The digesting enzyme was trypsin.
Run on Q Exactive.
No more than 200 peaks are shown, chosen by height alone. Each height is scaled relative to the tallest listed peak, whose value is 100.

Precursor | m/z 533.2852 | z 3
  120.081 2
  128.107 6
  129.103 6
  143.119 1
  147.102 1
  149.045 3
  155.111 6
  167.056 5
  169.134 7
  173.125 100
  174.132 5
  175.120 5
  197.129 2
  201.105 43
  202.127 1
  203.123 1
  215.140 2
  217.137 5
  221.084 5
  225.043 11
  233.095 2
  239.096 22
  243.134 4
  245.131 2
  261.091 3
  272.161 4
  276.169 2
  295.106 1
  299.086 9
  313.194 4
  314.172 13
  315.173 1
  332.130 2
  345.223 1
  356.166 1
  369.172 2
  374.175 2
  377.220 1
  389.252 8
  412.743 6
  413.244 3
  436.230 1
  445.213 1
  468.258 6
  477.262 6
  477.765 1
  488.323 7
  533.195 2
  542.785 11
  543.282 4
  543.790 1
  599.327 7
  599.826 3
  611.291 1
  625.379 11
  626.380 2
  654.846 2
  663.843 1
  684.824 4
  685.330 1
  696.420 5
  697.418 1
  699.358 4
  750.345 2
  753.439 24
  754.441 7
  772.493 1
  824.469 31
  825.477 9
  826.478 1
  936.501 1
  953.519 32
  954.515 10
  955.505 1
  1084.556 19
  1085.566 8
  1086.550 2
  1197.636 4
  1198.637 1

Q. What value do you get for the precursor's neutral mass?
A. By the relation M = (m/z − 1.00728) × 3, M is 1596.834 Da.

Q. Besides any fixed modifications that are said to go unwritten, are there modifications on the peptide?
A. No, nothing to report.

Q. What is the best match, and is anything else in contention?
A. TVAELMEAGAHVITR (very strong)

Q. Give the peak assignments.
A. a2 173.125; y1 175.120; internal-IT-H2O 197.129; internal-IT 215.140; internal-LM-CO 217.137; internal-ME-CO 233.095; internal-EL 243.134; internal-LM 245.131; internal-ME 261.091; b3 272.161; y2 276.169; y5 2+ 313.194; internal-AEL 314.172; internal-AEL iso1 315.173; internal-MEA 332.130; internal-ELM-H2O 356.166; internal-ELM 374.175; y7 2+ 377.220; y3 389.252; y8 2+ 412.743; internal-VAEL 413.244; internal-AELM 445.213; y9-H2O 2+ 468.258; y9 2+ 477.262; y9 2+ iso1 477.765; y4 488.323; y10 2+ 542.785; y10 2+ iso1 543.282; y11 2+ 599.327; y11 2+ iso1 599.826; y5 625.379; y5 iso1 626.380; y12-H2O 2+ 654.846; y12 2+ 663.843; y6 696.420; y6 iso1 697.418; y13 2+ 699.358; y7 753.439; y7 iso1 754.441; y8 824.469; y8 iso1 825.477; y8 iso2 826.478; y9-NH3 936.501; y9 953.519; y9 iso1 954.515; y10 1084.556; y10 iso1 1085.566; y11 1197.636; y11 iso1 1198.637

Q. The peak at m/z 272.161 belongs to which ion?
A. The ion observed at m/z 272.161 is b3. It represents the first 3 residues (TVA), charge 1+.

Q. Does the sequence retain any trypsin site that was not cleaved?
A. No missed sites.

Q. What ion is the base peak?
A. m/z: 173.125 | Ion: a2 | Description: the first 2 residues (TV), charge 1+, minus CO